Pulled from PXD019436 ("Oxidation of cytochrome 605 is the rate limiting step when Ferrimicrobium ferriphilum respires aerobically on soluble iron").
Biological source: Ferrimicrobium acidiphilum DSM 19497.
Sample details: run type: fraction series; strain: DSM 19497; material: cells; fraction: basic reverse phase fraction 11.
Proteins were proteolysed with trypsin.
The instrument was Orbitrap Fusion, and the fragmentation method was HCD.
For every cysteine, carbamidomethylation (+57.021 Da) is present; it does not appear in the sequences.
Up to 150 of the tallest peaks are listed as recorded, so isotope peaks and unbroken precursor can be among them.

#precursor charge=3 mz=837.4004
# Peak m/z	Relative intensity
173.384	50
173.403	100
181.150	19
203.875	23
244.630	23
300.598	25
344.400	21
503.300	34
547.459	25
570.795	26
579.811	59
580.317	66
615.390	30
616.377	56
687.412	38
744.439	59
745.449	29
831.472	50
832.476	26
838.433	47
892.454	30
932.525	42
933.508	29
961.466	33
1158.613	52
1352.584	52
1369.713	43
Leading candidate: IWGFVGDGEFDEPETSGALSLAGR, strong
PTMs: none
Formula: C112H164N28O38
Precursor mass error: +1.3 ppm
Share of listed intensity explained: 52%
Bonds covered: 7 of 23
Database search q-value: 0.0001
Source protein: Pyruvate dehydrogenase E1 component (aceE, A0A0D8FY29)
Residues: 278-301
Protein's organism: Ferrimicrobium acidiphilum
Observed mass: 2509.179 Da
Order not fixed by the main ion series: I1-E12, P13-E14, S20-R24
Peaks accounted for:
- 503.30: y5
- 579.81: y12++
- 580.32: y12++ isotope
- 616.38: y6
- 687.41: y7
- 744.44: y8
- 745.45: y8 isotope
- 831.47: y9
- 832.48: y9 isotope
- 932.53: y10
- 1158.61: y12
- 1352.58: b12